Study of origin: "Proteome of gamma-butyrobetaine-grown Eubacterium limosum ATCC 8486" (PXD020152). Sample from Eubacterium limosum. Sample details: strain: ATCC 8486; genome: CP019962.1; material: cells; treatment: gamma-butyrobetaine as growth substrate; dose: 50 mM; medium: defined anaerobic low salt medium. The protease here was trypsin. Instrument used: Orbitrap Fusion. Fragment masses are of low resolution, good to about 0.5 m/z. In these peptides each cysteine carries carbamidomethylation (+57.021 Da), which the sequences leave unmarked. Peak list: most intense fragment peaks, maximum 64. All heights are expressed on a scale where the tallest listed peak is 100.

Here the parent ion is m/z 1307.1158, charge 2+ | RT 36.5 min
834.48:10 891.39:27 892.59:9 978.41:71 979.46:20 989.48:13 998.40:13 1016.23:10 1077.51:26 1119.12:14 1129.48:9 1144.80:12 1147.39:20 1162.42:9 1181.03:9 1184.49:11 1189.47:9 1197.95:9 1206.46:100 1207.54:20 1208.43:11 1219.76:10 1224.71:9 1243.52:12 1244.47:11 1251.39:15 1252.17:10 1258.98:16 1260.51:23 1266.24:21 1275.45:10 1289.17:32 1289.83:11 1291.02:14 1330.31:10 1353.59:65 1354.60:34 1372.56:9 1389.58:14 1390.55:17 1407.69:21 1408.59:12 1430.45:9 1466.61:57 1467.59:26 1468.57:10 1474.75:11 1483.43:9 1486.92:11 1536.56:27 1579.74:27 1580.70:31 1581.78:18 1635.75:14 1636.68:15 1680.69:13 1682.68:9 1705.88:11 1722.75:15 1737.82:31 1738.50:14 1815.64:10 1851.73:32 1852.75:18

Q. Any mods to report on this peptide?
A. No modification to report.

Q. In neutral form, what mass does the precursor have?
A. With 1.00728 as the proton mass, (m/z − 1.00728) × 2 = 2612.217 Da.

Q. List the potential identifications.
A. AFVDDDVNGTLLFEVSGSEDNIEK [high, 99%]

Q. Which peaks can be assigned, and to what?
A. 891.39 y8 | 892.59 y8 13C | 978.41 y9 | 979.46 y9 13C | 1077.51 y10 | 1129.48 b11-18 | 1147.39 b11 | 1189.47 y11-17 | 1206.46 y11 | 1207.54 y11 13C | 1243.52 b12-17 | 1244.47 b12-17 13C | 1260.51 b12 | 1353.59 y12 | 1354.60 y12 13C | 1389.58 b13-18 | 1390.55 b13-17 | 1407.69 b13 | 1408.59 b13 13C | 1466.61 y13 | 1467.59 y13 13C | 1536.56 b14 | 1579.74 y14 | 1580.70 y14 13C | 1635.75 b15 | 1636.68 b15 13C | 1680.69 y15 | 1722.75 b16 | 1737.82 y16 | 1851.73 y17 | 1852.75 y17 13C